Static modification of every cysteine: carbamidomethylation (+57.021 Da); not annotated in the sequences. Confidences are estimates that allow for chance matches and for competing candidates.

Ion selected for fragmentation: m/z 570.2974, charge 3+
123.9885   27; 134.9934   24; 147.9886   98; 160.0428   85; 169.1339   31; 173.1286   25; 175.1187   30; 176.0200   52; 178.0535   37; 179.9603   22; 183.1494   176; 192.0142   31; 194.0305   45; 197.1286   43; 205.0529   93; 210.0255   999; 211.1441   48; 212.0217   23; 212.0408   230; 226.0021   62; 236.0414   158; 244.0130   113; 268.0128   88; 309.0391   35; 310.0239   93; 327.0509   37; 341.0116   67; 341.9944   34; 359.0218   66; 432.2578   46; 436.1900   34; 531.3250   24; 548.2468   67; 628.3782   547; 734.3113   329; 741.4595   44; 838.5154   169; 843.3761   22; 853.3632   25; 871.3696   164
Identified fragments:
175.1187: y1 +R
432.2578: y4 +VGT
531.3250: y5 +V
628.3782: y6 +P
741.4595: y7 +L
838.5154: y8 +P
548.2468: b4
734.3113: b6 +AD
871.3696: b7 +H
436.1900: b7^2+
853.3632: b7-H2O
843.3761: a7
Possible identities:
- REFDADHPLPVVGTR | very high
Mods: none | Elemental formula: C75H117N23O23 | Monoisotopic mass: 1707.8693 Da | Intensity explained: 35% | Backbone bonds with an ion: 8 of 14 | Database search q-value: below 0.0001 | Order taken from the database: R1-D4, A5-D6, V12-T14

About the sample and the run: The study's record names Leishmania tarentolae and Trypanosoma cruzi cruzi. Proteins were proteolysed with trypsin. Measured on Q Exactive.